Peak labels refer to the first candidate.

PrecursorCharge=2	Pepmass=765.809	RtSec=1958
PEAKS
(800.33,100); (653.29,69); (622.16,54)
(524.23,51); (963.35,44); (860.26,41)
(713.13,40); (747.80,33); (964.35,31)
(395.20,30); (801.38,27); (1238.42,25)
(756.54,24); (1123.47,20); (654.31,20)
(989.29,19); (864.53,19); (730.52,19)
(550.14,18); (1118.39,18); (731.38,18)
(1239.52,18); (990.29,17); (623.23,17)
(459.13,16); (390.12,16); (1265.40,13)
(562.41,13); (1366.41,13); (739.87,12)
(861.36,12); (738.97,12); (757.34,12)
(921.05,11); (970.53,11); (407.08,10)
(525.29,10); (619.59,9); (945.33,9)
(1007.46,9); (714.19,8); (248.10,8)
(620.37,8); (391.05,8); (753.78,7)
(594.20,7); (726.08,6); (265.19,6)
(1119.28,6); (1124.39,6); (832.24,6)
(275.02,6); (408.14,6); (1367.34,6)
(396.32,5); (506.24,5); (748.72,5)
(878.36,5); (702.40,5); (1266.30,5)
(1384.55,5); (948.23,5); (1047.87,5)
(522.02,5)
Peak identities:
248.10 y2
395.20 y3
524.23 y4
653.29 y5
800.33 y6
963.35 y7
1123.47 y8
562.41 y8++
1238.42 y9
408.14 b3
878.36 b6
1007.46 b7
506.24 y4-H2O
945.33 y7-H2O
275.02 b2-H2O
390.12 b3-H2O
550.14 b4-H2O
713.13 b5-H2O
860.26 b6-H2O
989.29 b7-H2O
1118.39 b8-H2O
1265.40 b9-H2O
1366.41 b10-H2O
265.19 a2
396.32 y3 M+1
525.29 y4 M+1
654.31 y5 M+1
714.19 b5-H2O M+1
801.38 y6 M+1
861.36 b6-H2O M+1
964.35 y7 M+1
1119.28 b8-H2O M+1
1124.39 y8 M+1
1239.52 y9 M+1
1266.30 b9-H2O M+1
1367.34 b10-H2O M+1
Sequence: EYDC[Carbamidomethyl]YFEEFTK
Est. probability: 99%
Other possibilities: -
Calculated mass: 1529.6021 Da; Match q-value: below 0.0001; Residues the ladder does not order: E1-Y2, T10-K11

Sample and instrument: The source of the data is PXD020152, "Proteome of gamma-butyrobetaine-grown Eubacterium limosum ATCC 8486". The sample under study is from Eubacterium limosum. Conditions of this sample: strain: ATCC 8486; genome: CP019962.1; material: cells; treatment: gamma-butyrobetaine as growth substrate; dose: 50 mM; medium: defined anaerobic low salt medium. The digest was prepared with trypsin. Data were collected on Orbitrap Fusion. The fragment scans are low resolution (about ±0.5 m/z).